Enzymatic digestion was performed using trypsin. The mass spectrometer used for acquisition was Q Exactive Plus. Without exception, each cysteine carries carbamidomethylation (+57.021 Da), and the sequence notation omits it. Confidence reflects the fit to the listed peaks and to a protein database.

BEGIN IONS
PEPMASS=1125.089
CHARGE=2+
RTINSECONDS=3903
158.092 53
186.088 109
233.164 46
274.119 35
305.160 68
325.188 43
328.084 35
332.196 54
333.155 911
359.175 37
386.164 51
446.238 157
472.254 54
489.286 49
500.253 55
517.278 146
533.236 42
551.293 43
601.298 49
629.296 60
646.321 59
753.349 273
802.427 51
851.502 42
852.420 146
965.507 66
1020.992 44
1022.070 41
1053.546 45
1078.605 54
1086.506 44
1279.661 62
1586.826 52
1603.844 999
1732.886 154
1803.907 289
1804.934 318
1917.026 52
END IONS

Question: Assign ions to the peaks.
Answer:
551.29,y4
753.35,y6 +SD
852.42,y7 +V
965.51,y8 +L
1078.61,y9 +L
1279.66,y11 +SN
1603.84,y14 +PNL
802.43,y14++
1732.89,y15 +E
1803.91,y16 +A
1917.03,y17 +I
186.09,b2 +NA
333.16,b3 +F
446.24,b4 +I
517.28,b5 +A
646.32,b6 +E
1586.83,y14-NH3
500.25,b5-NH3
629.30,b6-NH3
158.09,a2
305.16,a3
325.19,PNL internal
332.20,AFI internal

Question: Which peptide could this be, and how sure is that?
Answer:
1. NAFIAEPNLSNLLVSDWFAK 99%

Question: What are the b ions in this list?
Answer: b2, b3, b4, b5 and b6.

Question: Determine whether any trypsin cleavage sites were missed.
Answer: None present.